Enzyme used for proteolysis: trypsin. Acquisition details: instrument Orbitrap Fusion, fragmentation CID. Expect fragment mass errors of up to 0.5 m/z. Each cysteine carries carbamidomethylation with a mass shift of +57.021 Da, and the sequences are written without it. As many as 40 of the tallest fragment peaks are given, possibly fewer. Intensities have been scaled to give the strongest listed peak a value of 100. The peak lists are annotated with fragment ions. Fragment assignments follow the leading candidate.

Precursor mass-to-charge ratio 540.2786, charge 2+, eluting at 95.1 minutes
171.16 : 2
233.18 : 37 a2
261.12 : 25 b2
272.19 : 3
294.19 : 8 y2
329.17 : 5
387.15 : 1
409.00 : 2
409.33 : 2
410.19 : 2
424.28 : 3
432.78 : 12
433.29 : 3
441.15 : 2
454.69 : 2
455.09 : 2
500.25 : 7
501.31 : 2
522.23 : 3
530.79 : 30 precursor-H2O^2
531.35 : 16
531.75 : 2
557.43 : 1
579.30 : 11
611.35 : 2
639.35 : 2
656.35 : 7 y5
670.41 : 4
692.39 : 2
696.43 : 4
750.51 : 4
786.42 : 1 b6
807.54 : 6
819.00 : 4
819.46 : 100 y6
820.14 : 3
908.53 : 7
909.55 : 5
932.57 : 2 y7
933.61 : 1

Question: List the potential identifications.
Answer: FIYNTFFK - high, 99%

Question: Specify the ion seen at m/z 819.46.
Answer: Ion: y6. m/z: 819.46. Corresponds to the last 6 residues (YNTFFK), charge 1+.

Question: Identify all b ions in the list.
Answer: b2 and b6.

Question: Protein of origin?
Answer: Complex III subunit 9 (AB1Y20_011627, A0AB34IJL4), residues 20 to 27.

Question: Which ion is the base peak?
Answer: At m/z 819.46: y6, corresponding to the last 6 residues (YNTFFK), charge 1+.